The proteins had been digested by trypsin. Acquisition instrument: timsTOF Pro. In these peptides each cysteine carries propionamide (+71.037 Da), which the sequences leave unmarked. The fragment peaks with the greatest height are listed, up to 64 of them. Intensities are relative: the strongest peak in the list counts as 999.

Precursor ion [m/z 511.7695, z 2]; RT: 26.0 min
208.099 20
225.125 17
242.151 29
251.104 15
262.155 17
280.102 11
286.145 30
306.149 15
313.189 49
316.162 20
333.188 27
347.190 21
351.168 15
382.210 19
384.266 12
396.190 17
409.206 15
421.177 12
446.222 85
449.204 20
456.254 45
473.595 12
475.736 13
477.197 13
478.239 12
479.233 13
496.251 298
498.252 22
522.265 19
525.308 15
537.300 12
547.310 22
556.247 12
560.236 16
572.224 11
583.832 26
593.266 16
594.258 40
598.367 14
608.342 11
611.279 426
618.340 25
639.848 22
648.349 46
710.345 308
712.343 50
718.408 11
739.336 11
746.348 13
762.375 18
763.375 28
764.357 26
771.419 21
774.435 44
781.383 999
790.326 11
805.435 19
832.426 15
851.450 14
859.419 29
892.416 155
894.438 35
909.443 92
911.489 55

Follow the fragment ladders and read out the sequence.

With m/z 511.7695 and charge 2+, the precursor has a neutral mass of 1021.524 Da.

y ladder, read from the C-terminal end, beginning with water plus a proton (19.018):
y2 262.155: +243.137 = a gap that may be D + K, or R + S (this step gives no order)
y3 333.188: +71.033 = A
y4 496.251: +163.063 = Y
y5 611.279: +115.028 = D
y6 710.345: +99.066 = V
y7 781.383: +71.038 = A
y8 909.443: +128.060 = Q
The last y ion falls 113.09 short of MH+, which corresponds to L/I

b ions: N-terminus first, starting mass one proton (1.007):
b2 242.151: +241.144 = a gap that may be L/I + Q (this step gives no order)
b3 313.189: +71.038 = A

Together the steps give LQAVDYA<243.137>, with each open stretch written as its mass. Any L could be I.

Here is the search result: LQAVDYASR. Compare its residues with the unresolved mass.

SR accounts for the 243.137 gap (calc. 243.133).
Total: 1021.519 Da calculated, 1021.524 Da from the precursor.

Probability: 99%
Identified fragments: [(225.125, "b2-NH3"), (242.151, "b2"), (262.155, "y2"), (313.189, "b3"), (316.162, "y3-NH3"), (333.188, "y3"), (446.222, "y8-H2O^2"), (449.204, "AVDY internal"), (478.239, "y4-H2O"), (479.233, "y4-NH3"), (496.251, "y4"), (593.266, "y5-H2O"), (594.258, "y5-NH3"), (611.279, "y5"), (710.345, "y6"), (763.375, "y7-H2O"), (764.357, "y7-NH3"), (781.383, "y7"), (892.416, "y8-NH3"), (909.443, "y8")]